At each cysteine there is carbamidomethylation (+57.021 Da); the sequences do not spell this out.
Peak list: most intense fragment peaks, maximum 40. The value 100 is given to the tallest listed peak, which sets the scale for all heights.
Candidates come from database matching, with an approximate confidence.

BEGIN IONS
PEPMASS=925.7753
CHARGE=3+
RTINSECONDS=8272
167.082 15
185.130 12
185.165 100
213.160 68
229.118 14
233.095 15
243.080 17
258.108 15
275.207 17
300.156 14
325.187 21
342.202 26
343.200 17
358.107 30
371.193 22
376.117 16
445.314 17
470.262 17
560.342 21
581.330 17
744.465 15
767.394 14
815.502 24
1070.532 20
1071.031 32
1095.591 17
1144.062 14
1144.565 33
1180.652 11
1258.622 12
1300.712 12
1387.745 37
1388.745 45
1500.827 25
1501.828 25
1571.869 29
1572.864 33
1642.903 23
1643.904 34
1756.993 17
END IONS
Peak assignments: a2 at 233.095; b2-H2O at 243.080; b3-H2O at 358.107; b3 at 376.117; y5 at 581.330; y7 at 767.394; y19^2+ at 1070.532; y19^2+ isotope at 1071.031; y20^2+ at 1144.062; y20^2+ isotope at 1144.565
Assignment: EMDLFSNLRPAQCFDALADFSSLK (0.60)
Neutral mass: 2774.304 Da

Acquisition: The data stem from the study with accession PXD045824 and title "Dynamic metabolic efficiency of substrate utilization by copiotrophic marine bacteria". The study covers Alteromonas macleodii and Ruegeria pomeroyi DSS-3. Experimental condition: strain: DSS-3; material: cells; medium: acetate. Digestion enzyme: trypsin. These spectra were measured on Orbitrap Fusion.